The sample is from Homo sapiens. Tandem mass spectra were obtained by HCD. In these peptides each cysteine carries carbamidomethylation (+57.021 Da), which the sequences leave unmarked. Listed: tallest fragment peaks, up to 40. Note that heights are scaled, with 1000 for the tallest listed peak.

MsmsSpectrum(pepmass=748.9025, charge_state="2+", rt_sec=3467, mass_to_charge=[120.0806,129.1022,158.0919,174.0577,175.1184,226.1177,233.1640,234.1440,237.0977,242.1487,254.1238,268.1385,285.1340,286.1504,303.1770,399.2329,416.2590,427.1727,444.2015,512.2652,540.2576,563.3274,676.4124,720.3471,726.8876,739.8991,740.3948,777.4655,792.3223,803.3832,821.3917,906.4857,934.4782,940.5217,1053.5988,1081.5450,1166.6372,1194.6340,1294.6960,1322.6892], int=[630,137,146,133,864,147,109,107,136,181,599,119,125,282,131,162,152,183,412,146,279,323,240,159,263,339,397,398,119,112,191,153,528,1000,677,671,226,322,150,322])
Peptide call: (+42.01)-MNRIYTLFLQR
Assignment confidence: 0.99
Mods: acetylation on the N-terminus | Precursor error: -4.3 ppm | Backbone bonds with an ion: 9 of 10 | Protein: Triacylglycerol hydrolase DDHD2 (DDHD2, O94830) | Protein positions: 327-337 | Measured neutral mass: 1495.790 Da | Order taken from the database: N2-R3
Fragment matches: 120.0806 [imm(F)]; 158.0919 [y1-17]; 174.0577 [b1]; 175.1184 [y1]; 242.1487 [LQ internal]; 286.1504 [y2-17]; 303.1770 [y2]; 399.2329 [y3-17]; 416.2590 [y3]; 427.1727 [b3-17]; 444.2015 [b3]; 540.2576 [b4-17]; 563.3274 [y4]; 676.4124 [y5]; 720.3471 [b5]; 739.8991 [precursor-18^2]; 740.3948 [precursor-17^2]; 777.4655 [y6]; 803.3832 [b6-18]; 821.3917 [b6]; 906.4857 [a7]; 934.4782 [b7]; 940.5217 [y7]; 1053.5988 [y8]; 1081.5450 [b8]; 1166.6372 [a9]; 1194.6340 [b9]; 1294.6960 [a10]; 1322.6892 [b10]